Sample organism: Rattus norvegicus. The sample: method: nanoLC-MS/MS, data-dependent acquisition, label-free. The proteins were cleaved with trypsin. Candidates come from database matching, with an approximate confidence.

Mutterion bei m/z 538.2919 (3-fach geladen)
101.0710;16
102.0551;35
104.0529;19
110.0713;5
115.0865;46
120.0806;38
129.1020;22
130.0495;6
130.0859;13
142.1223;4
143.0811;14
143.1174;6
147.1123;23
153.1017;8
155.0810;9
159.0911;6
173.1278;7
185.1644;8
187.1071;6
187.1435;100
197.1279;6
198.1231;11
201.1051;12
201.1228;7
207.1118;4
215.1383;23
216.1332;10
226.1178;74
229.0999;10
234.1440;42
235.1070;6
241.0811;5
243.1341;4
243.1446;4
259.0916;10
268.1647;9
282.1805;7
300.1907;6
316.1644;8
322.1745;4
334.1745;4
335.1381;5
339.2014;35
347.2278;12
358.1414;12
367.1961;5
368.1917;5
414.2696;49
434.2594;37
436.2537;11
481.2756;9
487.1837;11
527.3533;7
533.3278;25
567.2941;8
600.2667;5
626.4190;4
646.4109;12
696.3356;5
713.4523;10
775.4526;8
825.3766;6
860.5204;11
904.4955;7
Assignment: AAPQLPMEELVSLSK
Match confidence: almost certain, 99%
Alternatives: none found
Mods: none | Error: -0.2 ppm | Explained intensity: 48% | Cleavages seen: 11 of 14 | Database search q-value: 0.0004 | Order taken from the database: P3-Q4, P6-M7
Marked peaks: 101.0710 imm. Q, 102.0551 imm. E, 104.0529 imm. M, 115.0865 a2, 129.1020 y1-H2O, 130.0859 y1-NH3, 143.0811 b2, 147.1123 y1, 216.1332 y2-H2O, 234.1440 y2, 282.1805 int LVS-H2O, 300.1907 int LVS, 339.2014 int PQL, 347.2278 y3, 358.1414 int PME, 368.1917 b4, 434.2594 y4, 436.2537 int PQLP, 481.2756 b5, 487.1837 int PMEE, 533.3278 y5, 567.2941 int PQLPM, 600.2667 int PMEEL, 646.4109 y6, 696.3356 int PQLPME, 775.4526 y7, 904.4955 y8